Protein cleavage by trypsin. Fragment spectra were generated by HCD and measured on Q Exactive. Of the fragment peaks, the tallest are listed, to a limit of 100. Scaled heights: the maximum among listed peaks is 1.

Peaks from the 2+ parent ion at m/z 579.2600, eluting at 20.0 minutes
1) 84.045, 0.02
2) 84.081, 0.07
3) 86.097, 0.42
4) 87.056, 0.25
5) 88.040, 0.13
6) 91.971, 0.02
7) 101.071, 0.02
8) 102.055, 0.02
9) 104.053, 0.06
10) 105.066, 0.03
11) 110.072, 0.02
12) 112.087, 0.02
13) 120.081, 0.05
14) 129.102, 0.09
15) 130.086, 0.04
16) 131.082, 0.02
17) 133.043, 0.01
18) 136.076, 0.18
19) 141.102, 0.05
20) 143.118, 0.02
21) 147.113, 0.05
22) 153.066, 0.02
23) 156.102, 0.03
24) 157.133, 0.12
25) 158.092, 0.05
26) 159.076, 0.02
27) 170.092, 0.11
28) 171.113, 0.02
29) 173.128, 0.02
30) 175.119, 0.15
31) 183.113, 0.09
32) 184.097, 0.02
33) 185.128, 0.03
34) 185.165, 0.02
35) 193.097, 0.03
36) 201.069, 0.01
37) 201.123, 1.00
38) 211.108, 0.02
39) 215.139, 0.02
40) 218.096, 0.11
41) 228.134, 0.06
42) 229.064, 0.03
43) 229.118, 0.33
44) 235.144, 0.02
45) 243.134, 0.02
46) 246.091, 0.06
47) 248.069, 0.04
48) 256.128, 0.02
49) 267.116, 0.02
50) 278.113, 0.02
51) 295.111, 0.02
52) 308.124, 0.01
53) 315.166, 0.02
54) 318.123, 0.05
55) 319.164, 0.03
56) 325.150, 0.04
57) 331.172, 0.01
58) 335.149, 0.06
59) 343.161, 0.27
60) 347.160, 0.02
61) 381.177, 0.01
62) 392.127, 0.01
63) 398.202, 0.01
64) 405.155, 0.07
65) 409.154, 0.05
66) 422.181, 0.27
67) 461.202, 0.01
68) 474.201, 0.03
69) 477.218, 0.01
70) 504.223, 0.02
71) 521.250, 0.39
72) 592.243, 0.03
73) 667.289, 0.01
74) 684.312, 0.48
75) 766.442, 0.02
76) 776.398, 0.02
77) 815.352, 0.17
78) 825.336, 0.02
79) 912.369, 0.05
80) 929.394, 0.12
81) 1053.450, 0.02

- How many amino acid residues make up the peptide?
  The peptide is 9 residues long.

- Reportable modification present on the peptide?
  Yes, as follows: carbamidomethylation on C8.

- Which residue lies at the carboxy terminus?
  That is arginine (R).

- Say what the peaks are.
  175.119 y1 +R; 335.149 y2 +C(cam); 422.181 y3 +S; 521.250 y4 +V; 684.312 y5 +Y; 815.352 y6 +M; 929.394 y7 +N; 229.118 b2 +DL; 343.161 b3 +N; 474.201 b4 +M; 158.092 y1-17; 318.123 y2-17; 405.155 y3-17; 504.223 y4-17; 667.289 y5-17; 912.369 y7-17; 211.108 b2-18; 325.150 b3-18; 88.040 a1; 201.123 a2; 315.166 a3; 218.096 int NM-28; 228.134 int LN; 246.091 int NM; 248.069 int SC(cam); 267.116 int MY-28; 295.111 int MY; 409.154 int NMY; 86.097 immonium L/I; 87.056 immonium N; 104.053 immonium M; 112.087 immonium R-17; 133.043 immonium C(cam); 136.076 immonium Y

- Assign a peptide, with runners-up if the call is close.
  1. DLNMYVSC(cam)R, secure

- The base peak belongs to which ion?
  m/z 201.123 is a2: the first 2 residues (DL), charge 1+, minus CO.

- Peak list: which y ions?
  y1, y2, y3, y4, y5, y6 and y7.

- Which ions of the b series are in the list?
  b2, b3 and b4.

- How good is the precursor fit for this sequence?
  With a calculated m/z of 579.2575, the error comes to +4.3 ppm.